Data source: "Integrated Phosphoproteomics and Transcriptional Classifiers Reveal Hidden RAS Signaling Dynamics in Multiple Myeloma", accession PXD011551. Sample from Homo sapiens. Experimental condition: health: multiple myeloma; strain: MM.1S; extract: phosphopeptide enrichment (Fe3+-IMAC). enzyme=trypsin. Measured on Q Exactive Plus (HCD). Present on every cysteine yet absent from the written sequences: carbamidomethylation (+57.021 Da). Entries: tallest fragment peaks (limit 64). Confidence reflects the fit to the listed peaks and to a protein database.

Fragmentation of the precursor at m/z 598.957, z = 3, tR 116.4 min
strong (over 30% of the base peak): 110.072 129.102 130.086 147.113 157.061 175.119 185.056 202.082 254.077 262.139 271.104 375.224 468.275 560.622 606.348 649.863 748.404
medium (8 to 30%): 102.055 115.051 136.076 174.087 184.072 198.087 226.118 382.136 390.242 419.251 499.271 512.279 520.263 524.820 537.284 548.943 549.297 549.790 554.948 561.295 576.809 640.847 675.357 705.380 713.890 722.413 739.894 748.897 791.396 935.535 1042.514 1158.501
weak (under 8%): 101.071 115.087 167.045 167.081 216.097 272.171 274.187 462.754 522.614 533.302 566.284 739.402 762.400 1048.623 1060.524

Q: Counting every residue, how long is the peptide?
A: Residues: 15.

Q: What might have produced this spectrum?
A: SNS(+79.97)QSYIGRPIHLDK (almost certain, 98%)

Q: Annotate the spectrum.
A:
129.102  y1-H2O
649.863  y11^2
748.404  y13-H3PO4^2
262.139  y2
147.113  y1
202.082  b2
185.056  b2-NH3
110.072  imm(H)
271.104  b3-H3PO4
130.086  y1-NH3
468.275  y8^2
375.224  y3
606.348  y10^2
524.820  y9^2
136.076  imm(Y)
713.890  y12^2
935.535  y8
174.087  a2
722.413  y6
198.087  int QS-H2O
512.279  y4
184.072  b2-H2O
1048.623  y9
216.097  int QS
101.071  imm(Q)

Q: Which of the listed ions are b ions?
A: b2.

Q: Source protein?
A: Serine/threonine-protein kinase D1 (PRKD1, Q15139), residues 247 to 261.

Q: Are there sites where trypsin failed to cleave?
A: There are none.

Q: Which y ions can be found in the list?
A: y1, y2, y3, y4, y6, y8, y9, y10, y11 and y12.